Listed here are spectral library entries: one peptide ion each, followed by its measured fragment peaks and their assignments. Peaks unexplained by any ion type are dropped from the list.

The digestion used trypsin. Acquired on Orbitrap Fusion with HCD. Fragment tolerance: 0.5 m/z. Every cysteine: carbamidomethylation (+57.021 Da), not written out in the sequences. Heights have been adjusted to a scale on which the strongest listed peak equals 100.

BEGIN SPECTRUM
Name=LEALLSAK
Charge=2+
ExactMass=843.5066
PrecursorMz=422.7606
| Peak m/z | Int. | Annotation |
| ----- | ----- | ----- |
| 129.13 | 29 | y1-H2O |
| 147.09 | 13 | y1 |
| 200.11 | 8 | y2-H2O |
| 215.11 | 97 | a2 |
| 218.14 | 14 | y2 |
| 243.10 | 52 | b2 |
| 287.23 | 8 | y3-H2O |
| 305.11 | 44 | y3 |
| 314.19 | 24 | b3 |
| 401.24 | 11 | y4-NH3 |
| 418.22 | 36 | y4 |
| 419.23 | 10 | y4 isotope |
| 531.33 | 20 | y5 |
| 602.39 | 100 | y6 |
| 731.43 | 50 | y7 |
| 732.44 | 29 | y7 isotope |
END SPECTRUM
Probability: 99%

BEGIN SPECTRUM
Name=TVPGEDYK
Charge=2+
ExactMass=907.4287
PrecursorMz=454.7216
| Peak m/z | Int. | Annotation |
| ----- | ----- | ----- |
| 129.10 | 20 | y1-H2O |
| 136.04 | 6 | immonium Y |
| 147.10 | 11 | y1 |
| 173.11 | 100 | a2 |
| 201.10 | 17 | b2 |
| 292.12 | 4 | y2-H2O |
| 310.19 | 33 | y2 |
| 354.74 | 55 | y6++ |
| 425.16 | 4 | y3 |
| 611.27 | 15 | y5 |
| 612.28 | 6 | y5 isotope |
| 690.37 | 6 | y6-H2O |
| 708.36 | 74 | y6 |
| 709.33 | 29 | y6 isotope |
END SPECTRUM
Probability: 99%